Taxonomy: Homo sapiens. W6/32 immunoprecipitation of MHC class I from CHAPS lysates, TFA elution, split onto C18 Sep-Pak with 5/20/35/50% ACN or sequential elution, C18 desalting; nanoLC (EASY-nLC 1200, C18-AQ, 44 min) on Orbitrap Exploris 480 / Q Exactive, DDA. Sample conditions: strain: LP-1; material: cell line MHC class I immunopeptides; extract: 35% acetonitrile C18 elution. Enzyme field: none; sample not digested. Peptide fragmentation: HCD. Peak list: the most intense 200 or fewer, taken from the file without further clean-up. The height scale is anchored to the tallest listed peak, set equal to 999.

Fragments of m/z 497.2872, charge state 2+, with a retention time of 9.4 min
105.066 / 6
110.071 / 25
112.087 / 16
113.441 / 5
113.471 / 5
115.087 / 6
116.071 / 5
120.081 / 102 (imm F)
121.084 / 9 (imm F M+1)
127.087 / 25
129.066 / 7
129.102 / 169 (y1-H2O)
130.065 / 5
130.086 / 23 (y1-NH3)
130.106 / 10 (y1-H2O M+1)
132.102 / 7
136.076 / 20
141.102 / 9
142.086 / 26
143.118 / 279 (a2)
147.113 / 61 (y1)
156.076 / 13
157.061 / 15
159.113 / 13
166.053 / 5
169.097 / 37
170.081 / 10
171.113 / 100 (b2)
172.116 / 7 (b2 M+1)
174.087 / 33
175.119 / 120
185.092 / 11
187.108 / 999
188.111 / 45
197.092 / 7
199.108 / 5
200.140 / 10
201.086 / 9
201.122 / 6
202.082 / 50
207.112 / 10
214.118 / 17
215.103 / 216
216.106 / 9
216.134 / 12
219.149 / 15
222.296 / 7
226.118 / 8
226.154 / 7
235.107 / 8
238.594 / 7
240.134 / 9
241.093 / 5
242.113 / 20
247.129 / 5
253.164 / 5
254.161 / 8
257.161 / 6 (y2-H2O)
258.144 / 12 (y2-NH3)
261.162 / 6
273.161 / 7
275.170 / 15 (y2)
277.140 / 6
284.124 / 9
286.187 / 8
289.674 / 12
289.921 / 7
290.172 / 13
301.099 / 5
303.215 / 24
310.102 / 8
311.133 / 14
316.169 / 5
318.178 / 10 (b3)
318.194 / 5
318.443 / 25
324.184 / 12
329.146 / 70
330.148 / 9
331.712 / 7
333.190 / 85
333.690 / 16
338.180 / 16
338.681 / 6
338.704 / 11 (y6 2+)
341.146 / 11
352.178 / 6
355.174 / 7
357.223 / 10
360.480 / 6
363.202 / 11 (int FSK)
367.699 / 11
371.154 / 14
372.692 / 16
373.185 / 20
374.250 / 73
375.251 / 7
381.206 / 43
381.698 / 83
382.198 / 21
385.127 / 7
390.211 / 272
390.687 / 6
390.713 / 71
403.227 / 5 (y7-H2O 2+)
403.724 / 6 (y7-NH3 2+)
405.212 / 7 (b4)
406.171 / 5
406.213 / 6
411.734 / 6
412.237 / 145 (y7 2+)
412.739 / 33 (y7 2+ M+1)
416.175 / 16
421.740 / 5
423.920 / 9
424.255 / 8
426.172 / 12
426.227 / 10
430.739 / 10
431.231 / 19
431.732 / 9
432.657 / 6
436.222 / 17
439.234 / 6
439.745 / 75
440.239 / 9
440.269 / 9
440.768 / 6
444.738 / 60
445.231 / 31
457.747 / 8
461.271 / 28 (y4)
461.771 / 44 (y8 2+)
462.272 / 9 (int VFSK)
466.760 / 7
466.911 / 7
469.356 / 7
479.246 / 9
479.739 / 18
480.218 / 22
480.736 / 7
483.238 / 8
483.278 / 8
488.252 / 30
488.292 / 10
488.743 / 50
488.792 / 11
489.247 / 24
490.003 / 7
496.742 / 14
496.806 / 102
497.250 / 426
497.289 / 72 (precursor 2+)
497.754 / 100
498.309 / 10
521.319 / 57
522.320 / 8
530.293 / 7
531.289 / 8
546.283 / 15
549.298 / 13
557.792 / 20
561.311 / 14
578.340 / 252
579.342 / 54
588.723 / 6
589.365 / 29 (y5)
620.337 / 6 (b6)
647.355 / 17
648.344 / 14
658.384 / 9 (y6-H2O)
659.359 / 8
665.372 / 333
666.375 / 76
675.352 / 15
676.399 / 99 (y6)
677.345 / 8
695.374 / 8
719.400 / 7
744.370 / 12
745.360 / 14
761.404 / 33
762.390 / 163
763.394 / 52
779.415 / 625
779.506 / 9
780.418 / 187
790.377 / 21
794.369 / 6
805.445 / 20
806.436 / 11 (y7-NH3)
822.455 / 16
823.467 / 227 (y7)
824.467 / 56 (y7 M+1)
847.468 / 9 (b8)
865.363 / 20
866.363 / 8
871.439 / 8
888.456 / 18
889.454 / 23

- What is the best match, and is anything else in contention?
  AVFSKSVQK
Probability: 90%
Another precursor seems to contribute: DVNSGFAKR, charge 2, m/z 497.26; its peaks: y1 175.12, b2 215.10, y2 303.22, b3 329.15, y3 374.25, b4 416.18, y4 521.32, y5 578.34, y6 665.37, y7 779.42